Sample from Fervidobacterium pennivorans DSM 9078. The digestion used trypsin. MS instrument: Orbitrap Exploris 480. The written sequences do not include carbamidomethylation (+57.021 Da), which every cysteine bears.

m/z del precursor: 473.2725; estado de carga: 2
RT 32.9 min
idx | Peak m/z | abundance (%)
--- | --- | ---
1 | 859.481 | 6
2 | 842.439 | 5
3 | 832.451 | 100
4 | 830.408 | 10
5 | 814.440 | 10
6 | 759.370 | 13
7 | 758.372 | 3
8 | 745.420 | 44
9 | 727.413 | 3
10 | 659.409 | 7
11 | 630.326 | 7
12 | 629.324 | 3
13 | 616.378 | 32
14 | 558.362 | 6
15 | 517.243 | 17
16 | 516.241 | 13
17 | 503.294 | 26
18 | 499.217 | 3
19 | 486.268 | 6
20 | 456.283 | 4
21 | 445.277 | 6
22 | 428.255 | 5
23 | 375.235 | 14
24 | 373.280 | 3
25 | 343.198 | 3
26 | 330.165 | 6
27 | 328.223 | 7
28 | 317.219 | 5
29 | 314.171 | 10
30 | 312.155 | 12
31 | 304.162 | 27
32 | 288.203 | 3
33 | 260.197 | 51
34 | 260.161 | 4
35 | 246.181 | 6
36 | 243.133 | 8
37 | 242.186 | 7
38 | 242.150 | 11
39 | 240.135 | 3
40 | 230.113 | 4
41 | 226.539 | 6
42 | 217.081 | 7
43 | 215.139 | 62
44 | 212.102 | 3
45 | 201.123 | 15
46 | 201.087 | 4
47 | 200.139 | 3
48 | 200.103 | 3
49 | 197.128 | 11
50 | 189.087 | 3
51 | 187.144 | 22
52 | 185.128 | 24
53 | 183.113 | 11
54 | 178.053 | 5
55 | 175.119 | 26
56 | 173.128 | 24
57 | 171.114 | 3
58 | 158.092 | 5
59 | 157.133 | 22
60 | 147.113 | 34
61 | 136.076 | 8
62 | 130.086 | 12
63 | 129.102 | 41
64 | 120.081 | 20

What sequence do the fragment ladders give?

For precursor m/z 473.2725 and charge 2+: neutral mass 944.530 Da.

y series (read from the C-terminus; start 19.018, water plus a proton):
y1 175.119: +156.101 = R
y2 288.203: +113.084 = L/I
y3 375.235: +87.032 = S
y4 503.294: +128.059 = Q
y5 616.378: +113.084 = L/I
y6 745.420: +129.042 = E
y7 832.451: +87.031 = S
Intact peptide (MH+) less the final y ion: 113.09 = L/I

b series, N-terminal end first, starting from the mass of a proton (1.007):
b2 201.123: +200.116 = possibly L/I + S, or T + V
b3 330.165: +129.042 = E

The matching peptide is ISEIQSIR; 944.529 Da is its calculated mass. The masses do not tell L from I, so that choice is not read from the ladders.

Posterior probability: 0.99
Marked peaks: y1-NH3 = 158.092, a2 = 173.128, y1 = 175.119, b2-H2O = 183.113, b2 = 201.123, y2 = 288.203, b3-H2O = 312.155, b3 = 330.165, y3 = 375.235, y4-NH3 = 486.268, y4 = 503.294, y5 = 616.378, y6-H2O = 727.413, y6 = 745.420, y7-H2O = 814.440, y7 = 832.451
Apparently also in the isolation window: LAEIPDER, charge 2, m/z 471.75; its peaks: b2 = 185.128, y2 = 304.162, b3 = 314.171, y4 = 516.241, y5 = 629.324, y6 = 758.372